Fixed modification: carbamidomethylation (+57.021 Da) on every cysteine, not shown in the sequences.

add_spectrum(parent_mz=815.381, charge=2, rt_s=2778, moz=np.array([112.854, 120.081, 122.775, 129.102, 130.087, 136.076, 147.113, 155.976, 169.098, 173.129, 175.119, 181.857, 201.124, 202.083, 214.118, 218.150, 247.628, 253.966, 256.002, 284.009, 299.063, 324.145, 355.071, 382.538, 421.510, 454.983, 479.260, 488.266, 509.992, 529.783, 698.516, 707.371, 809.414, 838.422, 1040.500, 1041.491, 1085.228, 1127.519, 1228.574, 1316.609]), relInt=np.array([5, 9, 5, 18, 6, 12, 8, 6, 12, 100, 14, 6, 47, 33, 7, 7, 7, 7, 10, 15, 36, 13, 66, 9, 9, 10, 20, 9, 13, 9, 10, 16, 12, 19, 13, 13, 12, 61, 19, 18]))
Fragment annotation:
- 147.113: y1
- 218.150: y2
- 479.260: y4
- 707.371: y6
- 1040.500: y8
- 1127.519: y9
- 1228.574: y10
- 201.124: b2
- 129.102: y1-H2O
- 130.087: y1-NH3
- 173.129: a2
- 202.083: int. NS
- 214.118: int. VN
- 120.081: immonium F
Top hit: TVNSTSWM[+15.9949]EVNFAK (prob. 95%)
Molecular formula: C71H108N18O24S | Share of listed intensity explained: 51% | Backbone bonds with an ion: 8 of 13 | Organism: Homo sapiens | Neutral mass: 1628.747 Da | Residues the ladder does not order: T1-V2, N3-S4, W7-M8, E9-V10, N11-F12

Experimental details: Derived from Homo sapiens. Digestion protease: trypsin. Spectra were acquired by HCD fragmentation.